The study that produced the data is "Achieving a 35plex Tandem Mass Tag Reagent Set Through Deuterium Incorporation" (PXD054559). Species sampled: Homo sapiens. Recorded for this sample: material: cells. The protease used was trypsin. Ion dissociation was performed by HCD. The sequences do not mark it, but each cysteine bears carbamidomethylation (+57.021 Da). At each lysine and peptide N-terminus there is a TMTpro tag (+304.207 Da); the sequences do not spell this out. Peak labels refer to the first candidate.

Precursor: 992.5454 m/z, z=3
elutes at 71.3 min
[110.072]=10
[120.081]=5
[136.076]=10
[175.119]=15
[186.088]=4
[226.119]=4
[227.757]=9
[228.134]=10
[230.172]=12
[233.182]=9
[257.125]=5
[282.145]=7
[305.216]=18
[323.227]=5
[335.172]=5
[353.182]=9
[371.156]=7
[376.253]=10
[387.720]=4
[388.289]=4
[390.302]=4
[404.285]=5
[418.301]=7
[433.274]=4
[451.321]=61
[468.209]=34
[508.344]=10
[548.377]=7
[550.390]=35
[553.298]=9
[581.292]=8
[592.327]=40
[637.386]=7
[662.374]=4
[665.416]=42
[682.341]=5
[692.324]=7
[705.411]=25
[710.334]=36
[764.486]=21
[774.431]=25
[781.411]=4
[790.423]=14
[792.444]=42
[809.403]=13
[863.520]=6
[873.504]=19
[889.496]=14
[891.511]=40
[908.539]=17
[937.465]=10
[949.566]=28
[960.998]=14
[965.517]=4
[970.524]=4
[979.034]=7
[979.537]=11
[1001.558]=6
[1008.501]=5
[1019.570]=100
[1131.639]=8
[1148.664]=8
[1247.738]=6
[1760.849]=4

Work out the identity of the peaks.
- y1 +K, 451.321
- y2 +V, 550.390
- y3 +D, 665.416
- y4 +V, 764.486
- y6 +GQ, 949.566
- y8 +QA, 1148.664
- y9 +V, 1247.738
- y16^2+, 979.034
- b1 +A, 376.253
- b3 +TD, 592.327
- b4 +L, 705.411
- b5 +S, 792.444
- b6 +V, 891.511
- b7 +Q, 1019.570
- y8-NH3, 1131.639
- y16-NH3^2+, 970.524
- b5-H2O, 774.431
- b6-H2O, 873.504
- b7-H2O, 1001.558
- a6, 863.520
- internal GQ, 186.088
- internal QP, 226.119
- internal VQ, 228.134
- internal QAG, 257.125
- internal PPS, 282.145
- internal PPSA, 353.182
- internal PSAD, 371.156
- internal PPSAD, 468.209
- internal PPSADL, 581.292
- whole tag, 305.216
- y16^2+ 13C, 979.537

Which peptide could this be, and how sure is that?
{"ATDLSVQPPSADLEVQAGQVDVK": "99%"}

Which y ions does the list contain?
y1, y2, y3, y4, y6, y8, y9 and y16.